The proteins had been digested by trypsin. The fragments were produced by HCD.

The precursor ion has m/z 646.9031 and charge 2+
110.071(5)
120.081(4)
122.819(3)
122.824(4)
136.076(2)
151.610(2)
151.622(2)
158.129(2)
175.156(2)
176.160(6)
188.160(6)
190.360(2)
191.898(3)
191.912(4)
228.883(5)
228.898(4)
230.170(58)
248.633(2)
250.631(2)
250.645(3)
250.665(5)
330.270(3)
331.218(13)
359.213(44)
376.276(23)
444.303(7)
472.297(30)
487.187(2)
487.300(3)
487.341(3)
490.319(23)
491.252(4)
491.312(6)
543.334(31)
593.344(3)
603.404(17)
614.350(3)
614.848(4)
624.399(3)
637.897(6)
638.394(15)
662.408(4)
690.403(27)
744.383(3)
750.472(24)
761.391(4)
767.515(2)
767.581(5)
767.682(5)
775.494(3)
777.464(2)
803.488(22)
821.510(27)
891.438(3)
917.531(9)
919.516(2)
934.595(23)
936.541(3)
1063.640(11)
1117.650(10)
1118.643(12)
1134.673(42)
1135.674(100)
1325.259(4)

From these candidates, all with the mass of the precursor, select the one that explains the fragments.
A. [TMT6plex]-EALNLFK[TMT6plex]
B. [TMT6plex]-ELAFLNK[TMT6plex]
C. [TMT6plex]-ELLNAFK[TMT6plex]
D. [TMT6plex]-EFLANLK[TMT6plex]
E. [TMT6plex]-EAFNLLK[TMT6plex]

B fits best.

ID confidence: confident
Fragment assignments: 120.081 = Imm-F; 230.170 = whole tag; 331.218 = a1; 359.213 = b1; 376.276 = y1; 444.303 = a2; 472.297 = b2; 490.319 = y2; 543.334 = b3; 603.404 = y3; 637.897 = precursor-H2O^2; 638.394 = precursor-NH3^2; 662.408 = a4; 690.403 = b4; 750.472 = y4; 775.494 = a5; 803.488 = b5; 821.510 = y5; 917.531 = b6; 934.595 = y6